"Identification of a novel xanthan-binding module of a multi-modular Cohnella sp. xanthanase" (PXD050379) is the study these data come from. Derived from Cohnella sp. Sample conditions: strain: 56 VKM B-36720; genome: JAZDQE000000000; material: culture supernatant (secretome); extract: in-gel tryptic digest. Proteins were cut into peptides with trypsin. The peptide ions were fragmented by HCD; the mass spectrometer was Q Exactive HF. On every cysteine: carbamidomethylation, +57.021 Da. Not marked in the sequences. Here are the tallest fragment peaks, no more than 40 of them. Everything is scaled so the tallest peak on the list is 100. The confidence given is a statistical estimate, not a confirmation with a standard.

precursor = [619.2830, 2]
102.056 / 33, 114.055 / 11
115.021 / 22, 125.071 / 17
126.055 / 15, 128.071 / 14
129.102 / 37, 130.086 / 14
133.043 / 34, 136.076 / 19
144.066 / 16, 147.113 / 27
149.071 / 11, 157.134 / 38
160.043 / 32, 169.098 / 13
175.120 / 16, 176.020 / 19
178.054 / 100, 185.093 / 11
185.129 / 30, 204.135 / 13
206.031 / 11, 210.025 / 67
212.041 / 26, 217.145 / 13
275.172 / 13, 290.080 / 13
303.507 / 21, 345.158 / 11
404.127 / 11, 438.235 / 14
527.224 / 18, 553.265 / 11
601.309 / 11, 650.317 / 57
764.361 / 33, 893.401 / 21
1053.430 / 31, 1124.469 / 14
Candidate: LACENPDYAGK (confident)
Modifications: only the fixed ones | Explained intensity: 51% | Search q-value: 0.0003 | Protein match: catalase (DFP98_13060, A0A3D9IFL3) | Location: 245-255
Peak assignments: y6 650.32 | a2 157.13 | y1-H2O 129.10 | C(cam) immonium 133.04 | y7 764.36 | E immonium 102.06 | y9 1053.43 | b2 185.13 | y1 147.11 | y8 893.40 | Y immonium 136.08 | y9²⁺ 527.22 | y4 438.24 | y10 1124.47 | y1-NH3 130.09 | y3 275.17 | y2 204.14 | internal-CEN 404.13 | y5 553.27 | b3 345.16